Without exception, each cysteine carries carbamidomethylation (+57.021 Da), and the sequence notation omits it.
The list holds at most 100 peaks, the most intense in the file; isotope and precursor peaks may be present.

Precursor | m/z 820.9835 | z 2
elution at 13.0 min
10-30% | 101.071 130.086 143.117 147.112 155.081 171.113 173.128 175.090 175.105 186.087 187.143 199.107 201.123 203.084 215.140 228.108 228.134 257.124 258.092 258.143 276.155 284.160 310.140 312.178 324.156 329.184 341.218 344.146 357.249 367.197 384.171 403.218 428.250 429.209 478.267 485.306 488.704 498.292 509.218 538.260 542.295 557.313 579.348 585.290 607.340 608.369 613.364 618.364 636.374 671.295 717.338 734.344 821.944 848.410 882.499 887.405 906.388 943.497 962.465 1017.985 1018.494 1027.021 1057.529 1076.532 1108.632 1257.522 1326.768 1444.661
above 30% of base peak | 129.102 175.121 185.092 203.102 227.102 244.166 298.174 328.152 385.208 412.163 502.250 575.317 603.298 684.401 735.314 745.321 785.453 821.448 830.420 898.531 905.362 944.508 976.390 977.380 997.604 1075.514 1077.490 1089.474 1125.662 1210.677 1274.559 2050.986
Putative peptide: TTLSIQVLTAQQLPK
Match confidence: 99%
Mods: none; Explained intensity: 29%; Backbone bonds with an ion: 12 of 14; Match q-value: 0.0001; Neutral mass: 1639.952 Da
Ion assignments: 385.208 is b4-H2O, 898.531 is y8, 244.166 is y2, 997.604 is y9, 298.174 is b3-H2O, 1125.662 is y10, 203.102 is b2, 785.453 is y7, 185.092 is b2-H2O, 129.102 is y1-H2O, 684.401 is y6, 403.218 is b4, 147.112 is y1, 429.209 is int TAQQ, 341.218 is int IQV, 357.249 is y3, 498.292 is b5-H2O, 101.071 is imm Q, 329.184 is int SIQ, 1108.632 is y10-NH3, 130.086 is y1-NH3, 428.250 is int SIQV, 613.364 is y5, 175.105 is a2, 485.306 is y4

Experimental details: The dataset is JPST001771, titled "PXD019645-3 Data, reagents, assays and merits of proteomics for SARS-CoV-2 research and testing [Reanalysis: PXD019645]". Experimental condition: material: cells. The proteins were cleaved with trypsin. Acquisition was done on Orbitrap Fusion Lumos.